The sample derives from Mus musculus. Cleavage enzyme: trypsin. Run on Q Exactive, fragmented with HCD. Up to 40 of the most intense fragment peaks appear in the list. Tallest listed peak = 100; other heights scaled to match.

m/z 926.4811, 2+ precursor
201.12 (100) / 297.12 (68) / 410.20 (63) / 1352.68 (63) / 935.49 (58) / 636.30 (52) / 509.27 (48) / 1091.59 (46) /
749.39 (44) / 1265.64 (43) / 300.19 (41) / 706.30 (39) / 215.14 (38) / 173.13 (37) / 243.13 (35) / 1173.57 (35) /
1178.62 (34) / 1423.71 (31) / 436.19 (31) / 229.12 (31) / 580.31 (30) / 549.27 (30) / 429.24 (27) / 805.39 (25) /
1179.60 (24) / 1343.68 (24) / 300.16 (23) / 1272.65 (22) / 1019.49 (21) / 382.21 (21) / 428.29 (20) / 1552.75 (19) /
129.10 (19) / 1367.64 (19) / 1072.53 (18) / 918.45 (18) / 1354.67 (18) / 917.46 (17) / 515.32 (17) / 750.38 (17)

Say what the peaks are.
436.19 y3 +C[+57.0215]EK | 549.27 y4 +L | 636.30 y5 +S | 749.39 y6 +L | 935.49 y8 +SV | 1091.59 y10 +GV | 1178.62 y11 +S | 1265.64 y12 +S | 1352.68 y13 +S | 1423.71 y14 +A | 1552.75 y15 +E | 201.12 b2 +SL | 300.19 b3 +V | 429.24 b4 +E | 917.46 b10 | 129.10 y1-H2O | 918.45 y8-NH3 | 509.27 y9-NH3++ | 173.13 a2 | 229.12 internal VE | 300.16 internal VEA

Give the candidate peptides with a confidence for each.
SLVEASSSGVSVLSLC[+57.0215]EK
Assignment confidence: high, 99%

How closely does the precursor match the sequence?
The calculated m/z is 926.4720, so the error is +9.8 ppm.

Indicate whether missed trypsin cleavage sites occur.
None were missed.